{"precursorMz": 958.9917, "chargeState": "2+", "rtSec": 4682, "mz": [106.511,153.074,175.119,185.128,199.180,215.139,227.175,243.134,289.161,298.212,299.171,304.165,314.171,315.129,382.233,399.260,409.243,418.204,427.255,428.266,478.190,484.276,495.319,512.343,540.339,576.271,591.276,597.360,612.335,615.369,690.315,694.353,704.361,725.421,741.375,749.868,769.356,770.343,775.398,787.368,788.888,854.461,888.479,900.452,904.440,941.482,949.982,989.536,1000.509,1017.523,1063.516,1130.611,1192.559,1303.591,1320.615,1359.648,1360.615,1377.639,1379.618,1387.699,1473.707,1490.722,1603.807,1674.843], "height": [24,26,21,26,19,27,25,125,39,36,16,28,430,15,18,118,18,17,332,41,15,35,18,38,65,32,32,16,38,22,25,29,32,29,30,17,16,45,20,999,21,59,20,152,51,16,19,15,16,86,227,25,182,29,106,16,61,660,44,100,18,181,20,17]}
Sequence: IEALIGQEYIPNGTENR (99%)
Modifications: none
Mass error: +2.6 ppm
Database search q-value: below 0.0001
What each peak is: y1 at 175.119, y2 at 289.161, y3 at 418.204, y5 at 576.271, y6 at 690.315, y7 at 787.368, y8 at 900.452, y9 at 1063.516, y10 at 1192.559, y11 at 1320.615, y12 at 1377.639, y13 at 1490.722, y14 at 1603.807, y15 at 1674.843, b2 at 243.134, b3 at 314.171, b4 at 427.255, b5 at 540.339, b6 at 597.360, b7 at 725.421, b8 at 854.461, b9 at 1017.523, b10 at 1130.611, y7-H2O at 769.356, y7-NH3 at 770.343, y11-NH3 at 1303.591, y12-NH3 at 1360.615, y13-NH3 at 1473.707, b4-H2O at 409.243, a2 at 215.139, a4 at 399.260, a5 at 512.343, parent-H2O(2+) at 949.982, AL internal at 185.128, LI-CO internal at 199.180, LI internal at 227.175, ALI internal at 298.212, IGQ internal at 299.171, GQE internal at 315.129, GQEY internal at 478.190

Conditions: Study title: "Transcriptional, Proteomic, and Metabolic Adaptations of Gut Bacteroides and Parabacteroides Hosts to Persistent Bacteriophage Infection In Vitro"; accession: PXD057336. Protease for the digest: trypsin. The instrument was Orbitrap Exploris 480, and the fragmentation method was HCD.